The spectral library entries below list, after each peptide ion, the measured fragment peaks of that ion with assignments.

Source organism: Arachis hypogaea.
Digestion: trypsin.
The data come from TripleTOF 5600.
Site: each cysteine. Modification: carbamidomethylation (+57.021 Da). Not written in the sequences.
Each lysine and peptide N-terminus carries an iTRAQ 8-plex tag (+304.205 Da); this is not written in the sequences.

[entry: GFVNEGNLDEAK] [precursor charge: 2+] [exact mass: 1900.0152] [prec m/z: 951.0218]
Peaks
141.0940 (11)
143.0956 (22)
145.1077 (15)
201.1819 (15)
203.1785 (11)
205.1770 (11)
219.1890 (42)
221.1943 (17)
305.2070 (13)
323.2139 (12)
362.2274 (19) <b(1)>
369.1703 (6)
379.1426 (6)
389.2416 (9)
404.2738 (7)
408.2148 (7)
451.3162 (31) <y(1)>
477.2552 (6)
481.3097 (9) <a(2)>
509.3067 (26) <b(2)>
522.3446 (11)
548.3855 (9)
564.4144 (6)
580.3917 (7)
606.3044 (6)
608.3683 (13) <b(3)>
625.4058 (13)
651.4063 (24) <y(3)>
722.4204 (19) <b(4)>
723.4119 (5)
766.4075 (11)
815.4641 (7)
848.5130 (7)
851.4961 (10)
852.4628 (11)
870.4883 (6)
932.5198 (15)
942.0150 (13) <precursor-H2O^2+>
942.4992 (11) <precursor-NH3^2+>
943.0081 (19) <precursor-NH3^2+ isotope>
943.5272 (11)
1050.5731 (13) <y(7)>
1111.5850 (9)
1179.6377 (9) <y(8)>
1250.6617 (21) <b(9)>
1252.6721 (8)
1348.6929 (10)
1380.7395 (7)
1392.7354 (6) <y(10)>
1450.7974 (9)
1467.7494 (9)
1673.8910 (7)
1901.1049 (100)
END
Certainty: 99%

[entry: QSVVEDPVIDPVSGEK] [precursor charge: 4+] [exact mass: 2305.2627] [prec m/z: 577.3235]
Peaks
110.0675 (52)
136.0723 (46)
138.0349 (20)
141.0956 (27)
143.0985 (28)
145.0972 (31)
147.1028 (36)
153.1045 (22)
159.1009 (16)
163.1041 (29)
169.1303 (56)
175.1138 (28)
185.0845 (17)
188.1077 (17)
197.1277 (21)
201.1772 (100)
203.1799 (39)
219.1919 (45)
221.1883 (20)
229.1150 (14)
255.0836 (21)
305.2103 (50)
323.2169 (24)
323.2326 (9)
326.1619 (11)
341.1860 (10)
344.1463 (15)
344.1700 (13)
364.2197 (9)
376.2518 (21)
388.2827 (10)
401.2393 (9)
404.2776 (10)
405.2762 (13) <a(1)>
418.2919 (36)
419.2647 (10)
421.2332 (16)
423.1837 (12)
425.2441 (21)
433.2679 (46) <b(1)>
434.2523 (19)
440.2822 (10)
443.2180 (10)
451.2913 (11)
451.3204 (90) <y(1)>
452.2769 (14)
490.2853 (12)
491.2952 (14)
492.2811 (11)
492.3165 (17) <a(2)>
494.2938 (9)
502.2716 (12)
502.2989 (25) <b(2)-H2O>
507.3077 (8)
508.3314 (17)
520.2996 (35) <b(2)>
520.3248 (30)
532.3309 (32)
532.3526 (30)
547.3483 (10)
548.3711 (73)
550.2735 (12)
564.3038 (11)
565.3597 (14)
580.3688 (11) <y(2)>
582.3607 (15)
591.3618 (11)
601.3772 (15)
612.4191 (9)
619.3624 (39) <b(3)>
619.3864 (18)
629.3758 (12)
629.3973 (10)
635.3792 (15)
637.3747 (17) <y(3)>
648.3727 (13)
653.3563 (14)
666.4211 (8)
676.4029 (22)
688.4152 (9)
695.4182 (9)
700.4130 (12)
718.4224 (14)
718.4651 (10)
724.3928 (17)
724.4185 (28) <y(4)>
754.3772 (9)
769.3972 (8)
783.4454 (13)
783.4695 (15)
801.4871 (10)
823.4947 (8) <y(5)>
847.5001 (12) <b(5)>
872.5181 (14)
906.5222 (8)
920.5523 (10) <y(6)>
962.4904 (16)
962.5189 (20) <b(6)>
962.5780 (8)
1159.6614 (10)
END
Certainty: 99%